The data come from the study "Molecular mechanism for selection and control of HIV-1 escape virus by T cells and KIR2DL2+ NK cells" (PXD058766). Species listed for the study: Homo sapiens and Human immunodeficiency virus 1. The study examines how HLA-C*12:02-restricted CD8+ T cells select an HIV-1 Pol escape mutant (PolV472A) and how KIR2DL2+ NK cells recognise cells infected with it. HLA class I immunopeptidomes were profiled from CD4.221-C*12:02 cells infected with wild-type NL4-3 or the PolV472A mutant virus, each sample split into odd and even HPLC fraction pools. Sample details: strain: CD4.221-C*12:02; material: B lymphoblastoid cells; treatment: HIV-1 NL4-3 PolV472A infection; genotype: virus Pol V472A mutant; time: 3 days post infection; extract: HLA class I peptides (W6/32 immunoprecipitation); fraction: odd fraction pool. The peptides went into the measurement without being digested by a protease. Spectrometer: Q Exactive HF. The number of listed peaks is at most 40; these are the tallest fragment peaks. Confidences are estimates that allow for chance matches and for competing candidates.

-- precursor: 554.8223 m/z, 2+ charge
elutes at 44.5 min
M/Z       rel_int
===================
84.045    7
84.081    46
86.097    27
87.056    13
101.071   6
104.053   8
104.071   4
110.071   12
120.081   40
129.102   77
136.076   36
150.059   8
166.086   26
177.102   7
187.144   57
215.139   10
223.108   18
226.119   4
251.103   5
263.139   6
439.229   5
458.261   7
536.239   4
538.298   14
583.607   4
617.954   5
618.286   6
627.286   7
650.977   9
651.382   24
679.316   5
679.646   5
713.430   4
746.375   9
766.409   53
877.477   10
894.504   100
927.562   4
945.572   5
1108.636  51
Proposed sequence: TIKDIVTRY [confident, 99%]
Modifications: none; Theoretical neutral mass: 1107.6288 Da; Precursor mass error: +1.1 ppm; Explained intensity: 59%; Taxon: Homo sapiens; Measured neutral mass: 1107.630 Da
Fragment ions: y3+ at 439.229; y4+ at 538.298; y5+ at 651.382; y6+ at 766.409; y7+ at 894.504; b2+ at 215.139; b4+ at 458.261; b8+ at 927.562; y7-NH3+ at 877.477; a2+ at 187.144; p+ at 1108.636; imm(K-NH3) at 84.081; imm(L/I) at 86.097; imm(Y) at 136.076